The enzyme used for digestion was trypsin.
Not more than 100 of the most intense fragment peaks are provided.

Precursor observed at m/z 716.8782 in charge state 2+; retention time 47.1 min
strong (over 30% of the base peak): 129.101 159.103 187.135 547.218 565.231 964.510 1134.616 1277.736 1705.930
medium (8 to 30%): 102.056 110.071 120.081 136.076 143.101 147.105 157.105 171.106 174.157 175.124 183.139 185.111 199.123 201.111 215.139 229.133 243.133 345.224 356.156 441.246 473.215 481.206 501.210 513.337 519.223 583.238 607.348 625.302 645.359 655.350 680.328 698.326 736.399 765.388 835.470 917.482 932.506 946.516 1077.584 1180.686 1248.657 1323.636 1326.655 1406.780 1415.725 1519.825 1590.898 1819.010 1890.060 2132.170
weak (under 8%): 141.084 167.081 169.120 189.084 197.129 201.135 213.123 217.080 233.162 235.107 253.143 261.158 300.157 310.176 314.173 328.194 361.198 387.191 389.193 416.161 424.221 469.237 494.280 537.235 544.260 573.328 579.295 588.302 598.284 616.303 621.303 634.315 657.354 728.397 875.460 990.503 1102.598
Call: SPNGIEVEIFTAR
Estimated confidence: 99%
Runners-up: n/a
Mods: none
Elemental formula: C63H101N17O21
Error: +4.2 ppm
Intensity explained: 22%
Precursor neutral mass: 1431.742 Da
Order not fixed by the main ion series: S1-P2, E8-R13
Marked peaks: y6 (736.40), y7 (835.47), y8 (964.51), y9 (1077.58), y10 (1134.62), y11 (1248.66), b4 (356.16), b5 (469.24), b6 (598.28), y2-NH3 (229.13), b2-H2O (167.08), b7-NH3 (680.33), a5 (441.25), int(GIE) (300.16), imm(E) (102.06), imm(F) (120.08)